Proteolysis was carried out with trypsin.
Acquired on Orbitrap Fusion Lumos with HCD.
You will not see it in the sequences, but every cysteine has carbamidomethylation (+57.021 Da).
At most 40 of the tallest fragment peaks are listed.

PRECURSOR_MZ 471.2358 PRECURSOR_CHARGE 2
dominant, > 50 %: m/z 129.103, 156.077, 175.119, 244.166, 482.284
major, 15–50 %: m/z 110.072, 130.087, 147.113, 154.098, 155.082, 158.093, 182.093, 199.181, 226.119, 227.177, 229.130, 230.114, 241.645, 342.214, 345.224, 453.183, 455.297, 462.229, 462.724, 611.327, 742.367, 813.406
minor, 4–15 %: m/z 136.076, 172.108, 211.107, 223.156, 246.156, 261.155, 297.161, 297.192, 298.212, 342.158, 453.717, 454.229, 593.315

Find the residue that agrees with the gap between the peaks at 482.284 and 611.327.
With a residue mass of 129.043, glutamate (E) matches the gap of 129.043.

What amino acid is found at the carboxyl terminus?
That is arginine (R).

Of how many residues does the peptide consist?
8 residues in total.

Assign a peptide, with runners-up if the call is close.
QAMEHGLR
How sure: 0.99

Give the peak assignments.
imm H 110.072 | y_1-NH3 158.093 | a_2 172.108 | y_1 175.119 | b_2-H2O 182.093 | y_4^2 241.645 | y_5-H2O^2 297.161 | y_3 345.224 | prec-H2O^2 462.229 | prec-NH3^2 462.724 | y_4 482.284 | y_5-H2O 593.315 | y_5 611.327 | y_6 742.367 | y_7 813.406